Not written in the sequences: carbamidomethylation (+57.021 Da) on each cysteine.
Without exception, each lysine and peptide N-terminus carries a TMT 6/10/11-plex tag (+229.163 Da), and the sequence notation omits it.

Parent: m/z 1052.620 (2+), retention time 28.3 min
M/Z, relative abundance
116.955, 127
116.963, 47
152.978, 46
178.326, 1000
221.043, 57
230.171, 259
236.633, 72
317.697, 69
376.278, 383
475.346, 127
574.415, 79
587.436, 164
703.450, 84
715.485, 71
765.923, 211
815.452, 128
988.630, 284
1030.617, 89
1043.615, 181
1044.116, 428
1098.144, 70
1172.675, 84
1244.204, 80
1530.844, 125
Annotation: {"376.28": "y1 +K", "475.35": "y2 +V", "574.42": "y3 +V", "703.45": "y4 +E", "587.44": "b1 +K", "715.49": "b2 +Q", "1172.68": "b6", "1530.84": "b9 +QTE", "765.92": "b9^2+", "815.45": "b10^2+ +V", "1043.62": "precursor-H2O^2+", "1044.12": "precursor-NH3^2+", "230.17": "tag ion"}
Possible identities:
#1 KQQTNNQTEVVK 0.99
Chemical formula: C82[13C]12H161N22[15N]3O28
Share of listed intensity explained: 54%
Species: Homo sapiens
Neutral mass: 2103.225 Da
Order not shown by the fragments: Q3-N6, Q7-T8

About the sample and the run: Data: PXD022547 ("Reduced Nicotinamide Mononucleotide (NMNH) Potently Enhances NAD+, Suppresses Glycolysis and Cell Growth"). This sample is of Homo sapiens origin. Sample details: material: cultured cells. Protein digestion was performed with trypsin. Fragmentation by HCD; spectra measured on Orbitrap Fusion Lumos.